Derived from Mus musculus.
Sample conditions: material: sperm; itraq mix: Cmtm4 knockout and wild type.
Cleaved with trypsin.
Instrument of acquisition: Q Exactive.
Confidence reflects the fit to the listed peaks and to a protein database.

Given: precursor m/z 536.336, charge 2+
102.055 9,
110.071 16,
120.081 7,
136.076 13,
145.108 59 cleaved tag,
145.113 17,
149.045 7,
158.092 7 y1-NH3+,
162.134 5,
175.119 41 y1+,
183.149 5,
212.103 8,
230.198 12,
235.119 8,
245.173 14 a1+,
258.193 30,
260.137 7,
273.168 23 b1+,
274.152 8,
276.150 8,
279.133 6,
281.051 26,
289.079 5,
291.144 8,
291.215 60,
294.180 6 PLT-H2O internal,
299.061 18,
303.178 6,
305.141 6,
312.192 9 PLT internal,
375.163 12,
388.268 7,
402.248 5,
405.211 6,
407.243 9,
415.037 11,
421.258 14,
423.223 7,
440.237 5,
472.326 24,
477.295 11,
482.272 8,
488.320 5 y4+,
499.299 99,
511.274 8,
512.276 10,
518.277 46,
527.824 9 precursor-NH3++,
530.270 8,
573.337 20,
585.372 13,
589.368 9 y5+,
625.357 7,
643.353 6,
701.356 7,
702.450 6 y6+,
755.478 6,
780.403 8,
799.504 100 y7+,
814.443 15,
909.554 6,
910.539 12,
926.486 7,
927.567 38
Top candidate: [+144.1021]-QPLTITVR
Conf.: 99%
Lower-ranked matches: none in contention
Modified residues: an iTRAQ 4-plex tag on the N-terminus
Elemental formula: C45[13C]3H86N13[15N]O13
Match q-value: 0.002
From protein: Complement C3 (C3, P01027)
Residues: 418-425
Precursor neutral mass: 1070.657 Da
Order taken from the database: I5-V7